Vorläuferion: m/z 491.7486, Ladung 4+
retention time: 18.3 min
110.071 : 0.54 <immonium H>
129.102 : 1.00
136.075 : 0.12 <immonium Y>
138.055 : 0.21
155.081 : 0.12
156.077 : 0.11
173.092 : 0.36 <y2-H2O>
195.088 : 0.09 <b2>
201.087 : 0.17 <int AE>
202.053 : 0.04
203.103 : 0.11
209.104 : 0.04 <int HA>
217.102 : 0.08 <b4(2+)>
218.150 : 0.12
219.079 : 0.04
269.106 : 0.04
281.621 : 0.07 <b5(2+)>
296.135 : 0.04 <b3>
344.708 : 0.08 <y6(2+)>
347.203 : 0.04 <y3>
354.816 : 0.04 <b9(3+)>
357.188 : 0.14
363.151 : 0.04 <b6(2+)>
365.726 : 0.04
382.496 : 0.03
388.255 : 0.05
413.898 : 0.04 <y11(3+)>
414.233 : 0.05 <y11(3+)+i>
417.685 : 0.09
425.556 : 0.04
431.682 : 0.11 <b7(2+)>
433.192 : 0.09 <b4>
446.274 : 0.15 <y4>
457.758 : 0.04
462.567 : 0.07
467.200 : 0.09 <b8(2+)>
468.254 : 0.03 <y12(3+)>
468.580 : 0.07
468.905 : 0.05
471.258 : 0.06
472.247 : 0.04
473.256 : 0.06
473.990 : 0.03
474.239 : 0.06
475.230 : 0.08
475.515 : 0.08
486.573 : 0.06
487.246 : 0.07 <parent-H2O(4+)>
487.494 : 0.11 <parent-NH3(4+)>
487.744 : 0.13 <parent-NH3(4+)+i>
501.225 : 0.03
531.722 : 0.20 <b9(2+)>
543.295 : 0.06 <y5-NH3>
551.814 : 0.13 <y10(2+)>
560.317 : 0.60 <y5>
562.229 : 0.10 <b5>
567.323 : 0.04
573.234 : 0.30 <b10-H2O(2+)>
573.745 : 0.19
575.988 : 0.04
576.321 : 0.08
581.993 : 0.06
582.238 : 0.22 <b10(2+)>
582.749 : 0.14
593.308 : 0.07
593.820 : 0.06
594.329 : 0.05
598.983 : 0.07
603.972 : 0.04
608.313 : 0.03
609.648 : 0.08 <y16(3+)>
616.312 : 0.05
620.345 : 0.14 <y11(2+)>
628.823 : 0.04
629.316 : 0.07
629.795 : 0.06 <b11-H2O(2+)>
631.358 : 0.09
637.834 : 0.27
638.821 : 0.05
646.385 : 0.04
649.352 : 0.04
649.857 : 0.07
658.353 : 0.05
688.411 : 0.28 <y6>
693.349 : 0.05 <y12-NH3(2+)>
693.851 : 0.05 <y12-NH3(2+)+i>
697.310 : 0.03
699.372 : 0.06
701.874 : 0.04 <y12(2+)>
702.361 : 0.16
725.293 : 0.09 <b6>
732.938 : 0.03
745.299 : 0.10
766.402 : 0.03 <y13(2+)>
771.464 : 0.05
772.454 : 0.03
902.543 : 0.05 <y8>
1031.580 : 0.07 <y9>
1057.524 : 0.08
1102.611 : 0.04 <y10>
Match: HGTHEYHAETIKNVRTA
Certainty: confident
Lower-ranked matches: nothing close
Modifications: none; Chemical formula: C84H130N28O27; Calculated mass: 1962.9660 Da; Mass error: -0.4 ppm; Intensity explained: 50%; Bonds covered: 14 of 16; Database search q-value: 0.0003; Organism: Homo sapiens; Observed mass: 1962.965 Da

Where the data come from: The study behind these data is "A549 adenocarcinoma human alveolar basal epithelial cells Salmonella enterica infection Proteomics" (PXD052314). The study's record names Escherichia coli and Homo sapiens. Sample details: strain: A549; material: cells. Digestion: none; peptides measured without protease treatment. The instrument was Orbitrap Exploris 480, and the fragmentation method was HCD.